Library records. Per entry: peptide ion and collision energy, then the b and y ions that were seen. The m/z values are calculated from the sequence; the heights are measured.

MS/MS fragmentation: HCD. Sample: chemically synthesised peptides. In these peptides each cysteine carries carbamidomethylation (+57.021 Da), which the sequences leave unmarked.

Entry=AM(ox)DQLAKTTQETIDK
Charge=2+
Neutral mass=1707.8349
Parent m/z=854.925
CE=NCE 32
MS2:
147.113(42)(y1) 219.080(23)(b2) 262.140(61)(y2) 334.107(33)(b3) 462.165(39)(b4) 476.271(40)(y4)
646.286(31)(b6) 745.888(35)(y13++) 935.468(47)(y8) 1063.563(81)(y9) 1134.600(100)(y10)

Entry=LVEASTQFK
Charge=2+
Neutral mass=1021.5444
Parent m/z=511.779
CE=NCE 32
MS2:
147.113(6)(y1) 213.160(37)(b2) 262.147(1)(y4++) 294.181(10)(y2) 305.663(1)(y5++) 341.182(1)(y6++)
342.202(5)(b3) 413.239(1)(b4) 422.240(6)(y3) 455.237(1)(y8++) 523.287(8)(y4) 610.320(17)(y5)
681.357(31)(y6) 810.399(100)(y7) 909.468(13)(y8)

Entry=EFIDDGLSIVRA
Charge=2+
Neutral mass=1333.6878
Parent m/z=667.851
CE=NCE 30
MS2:
246.156(18)(y2) 277.118(57)(b2) 345.224(17)(y3) 390.202(4)(b3) 458.309(15)(y4) 505.229(1)(b4)
529.796(2)(y10++) 545.341(63)(y5) 620.256(1)(b5) 658.425(14)(y6) 677.278(2)(b6) 715.446(56)(y7)
790.362(1)(b7) 830.473(43)(y8) 945.500(100)(y9) 1058.584(43)(y10) 1205.652(1)(y11)

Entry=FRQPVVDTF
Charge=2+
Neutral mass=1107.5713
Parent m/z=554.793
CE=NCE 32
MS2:
166.086(56)(y1) 265.148(6)(b4++) 267.134(37)(y2) 304.177(10)(b2) 314.682(7)(b5++) 364.216(2)(b6++)
382.161(1)(y3) 421.730(3)(b7++) 432.235(20)(b3) 472.253(6)(b8++) 529.288(1)(b4) 628.357(62)(b5)
677.350(2)(y6) 727.425(68)(b6) 842.452(100)(b7) 943.500(23)(b8) 961.510(1)(y8)

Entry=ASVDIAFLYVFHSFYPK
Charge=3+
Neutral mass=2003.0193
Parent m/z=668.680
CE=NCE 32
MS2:
147.113(12)(y1) 159.076(53)(b2) 244.166(100)(y2) 258.145(7)(b3) 373.172(52)(b4) 389.698(7)(y6++)
407.229(23)(y3) 463.232(11)(y7++) 486.256(7)(b5) 512.766(13)(y8++) 554.297(10)(y4) 557.293(1)(b6)
594.298(43)(y9++) 641.329(35)(y5) 650.840(35)(y10++) 704.361(1)(b7) 724.374(36)(y11++) 759.893(49)(y12++)
778.388(45)(y6) 816.435(13)(y13++) 873.948(18)(y14++) 923.482(4)(y15++) 925.457(82)(y7) 1024.525(61)(y8)
1187.588(100)(y9) 1300.672(42)(y10) 1447.741(22)(y11) 1518.778(13)(y12)

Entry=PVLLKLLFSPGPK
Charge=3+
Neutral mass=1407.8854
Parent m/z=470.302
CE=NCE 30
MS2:
147.113(5)(y1) 197.128(50)(b2) 244.166(14)(y2) 276.199(3)(b5++) 301.187(8)(y3) 310.213(42)(b3)
332.741(22)(b6++) 373.216(3)(y7++) 389.283(9)(b7++) 398.240(60)(y4) 423.297(16)(b4) 485.272(41)(y5)
493.805(29)(y9++) 550.347(15)(y10++) 551.392(6)(b5) 606.889(50)(y11++) 632.340(100)(y6) 656.424(53)(y12++)
664.476(10)(b6) 745.424(75)(y7) 858.508(53)(y8) 986.603(17)(y9) 1099.687(5)(y10)

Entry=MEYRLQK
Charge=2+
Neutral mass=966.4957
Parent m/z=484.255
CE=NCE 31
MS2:
147.113(28)(y1) 261.090(35)(b2) 275.171(4)(y2) 290.631(1)(b4++) 347.173(1)(b5++) 354.214(19)(y5++)
388.255(5)(y3) 411.202(2)(b6++) 418.735(11)(y6++) 424.154(1)(b3) 544.357(10)(y4) 580.255(18)(b4)
693.339(14)(b5) 707.420(100)(y5) 821.397(33)(b6) 836.462(82)(y6)

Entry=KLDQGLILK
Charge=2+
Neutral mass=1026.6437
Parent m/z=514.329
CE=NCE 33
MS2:
147.113(73)(y1) 242.186(21)(b2) 260.197(63)(y2) 328.192(3)(b6++) 357.213(13)(b3) 373.281(20)(y3)
485.272(4)(b4) 486.365(4)(y4) 542.293(14)(b5) 543.386(16)(y5) 655.377(62)(b6) 671.445(29)(y6)
768.461(84)(b7) 786.472(100)(y7) 881.545(26)(b8) 899.556(81)(y8)

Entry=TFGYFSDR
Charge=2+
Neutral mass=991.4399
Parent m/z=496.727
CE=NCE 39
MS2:
175.119(100)(y1) 249.123(22)(b2) 306.145(10)(b3) 377.178(14)(y3) 524.246(27)(y4) 687.310(14)(y5)
744.331(97)(y6)